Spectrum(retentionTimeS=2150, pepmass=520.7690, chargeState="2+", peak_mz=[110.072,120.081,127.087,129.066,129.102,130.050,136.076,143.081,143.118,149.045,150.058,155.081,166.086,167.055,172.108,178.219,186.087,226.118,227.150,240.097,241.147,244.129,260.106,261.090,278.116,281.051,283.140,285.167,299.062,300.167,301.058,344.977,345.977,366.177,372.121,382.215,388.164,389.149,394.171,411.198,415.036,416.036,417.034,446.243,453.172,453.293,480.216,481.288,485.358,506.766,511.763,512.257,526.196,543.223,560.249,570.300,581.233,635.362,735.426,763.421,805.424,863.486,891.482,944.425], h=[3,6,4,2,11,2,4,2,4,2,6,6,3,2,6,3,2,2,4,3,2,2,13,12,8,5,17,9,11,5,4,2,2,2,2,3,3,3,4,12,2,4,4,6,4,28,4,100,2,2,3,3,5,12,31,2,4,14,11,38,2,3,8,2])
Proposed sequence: RQPVPGQQM (99%)
Monoisotopic mass: 1039.5233 Da; Bonds covered: 5 of 8; Protein match: Complement C3 (C3, P01024); Position in protein: 573-581; Residues the ladder does not order: R1-Q2, P3-V4, P5-G6
Fragment ions: PG-CO internal (127.087), y1 (150.058), PG internal (155.081), GQ internal (186.087), QP internal (226.118), b4(2+) (241.147), y2-H2O (260.106), y2-NH3 (261.090), y2 (278.116), PGQ internal (283.140), b2 (285.167), y3-H2O (388.164), y3-NH3 (389.149), PGQQ internal (411.198), b8(2+) (446.243), a4 (453.293), b4 (481.288), parent-H2O(2+) (511.763), parent-NH3(2+) (512.257), y5-NH3 (543.223), y5 (560.249), b6 (635.362), a7 (735.426), b7 (763.421), a8 (863.486), b8 (891.482)

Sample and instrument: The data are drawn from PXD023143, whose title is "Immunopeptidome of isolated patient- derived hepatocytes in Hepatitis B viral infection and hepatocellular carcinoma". The sample was obtained from Homo sapiens. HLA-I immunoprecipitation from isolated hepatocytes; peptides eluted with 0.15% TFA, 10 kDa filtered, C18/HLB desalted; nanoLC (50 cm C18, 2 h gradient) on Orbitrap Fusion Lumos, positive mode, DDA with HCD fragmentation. Recorded for this sample: extract: HLA-I bound peptides (immunoprecipitation). The peptides under study were measured in the absence of a protease digestion step. The instrument was Orbitrap Fusion Lumos, and the fragmentation method was HCD.